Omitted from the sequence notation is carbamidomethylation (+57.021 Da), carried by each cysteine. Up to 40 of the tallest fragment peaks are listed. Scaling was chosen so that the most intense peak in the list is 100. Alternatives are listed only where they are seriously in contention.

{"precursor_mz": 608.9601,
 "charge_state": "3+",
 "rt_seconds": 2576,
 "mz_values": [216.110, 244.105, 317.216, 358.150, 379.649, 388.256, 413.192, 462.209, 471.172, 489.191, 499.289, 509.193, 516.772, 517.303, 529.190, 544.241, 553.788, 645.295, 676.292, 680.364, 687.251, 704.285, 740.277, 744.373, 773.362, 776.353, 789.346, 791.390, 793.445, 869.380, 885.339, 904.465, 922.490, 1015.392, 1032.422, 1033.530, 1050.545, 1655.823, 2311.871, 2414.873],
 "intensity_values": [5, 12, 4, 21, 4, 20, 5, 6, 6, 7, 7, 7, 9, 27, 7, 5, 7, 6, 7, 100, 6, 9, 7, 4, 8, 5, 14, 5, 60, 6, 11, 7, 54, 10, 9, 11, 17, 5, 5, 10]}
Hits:
1) GWNMGGTAQELYEAGIK (99%)
Formula: C80H121N21O26S | Mass error: +4.0 ppm | Cleavages seen: 11 of 16 | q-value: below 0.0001 | From protein: Susd and RagB outer membrane lipoprotein (SAMN05444388_10227, A0A1M5IBB6)
Fragment ions:
317.216 y3
388.256 y4
517.303 y5
680.364 y6
793.445 y7
922.490 y8
1050.545 y9
791.390 y15++
244.105 b2
358.150 b3
489.191 b4
704.285 b7
1032.422 b10
499.289 y5-H2O
904.465 y8-H2O
1033.530 y9-NH3
516.772 y9-H2O++
529.190 b5-NH3
687.251 b7-NH3
1015.392 b10-NH3
216.110 a2
676.292 a7

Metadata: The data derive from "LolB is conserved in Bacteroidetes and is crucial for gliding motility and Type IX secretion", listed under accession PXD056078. This sample is of Flavobacterium johnsoniae origin. Outer membrane fractions of Flavobacterium johnsoniae wild type and lolA1 or lolB1 deletion strains grown in rich CYE medium were compared by label-free proteomics. The aim was to see which outer membrane proteins and lipoproteins, especially gliding and Type IX secretion components, depend on LolA1 and LolB1. Cleavage enzyme: trypsin. Note that the instrument was timsTOF Pro.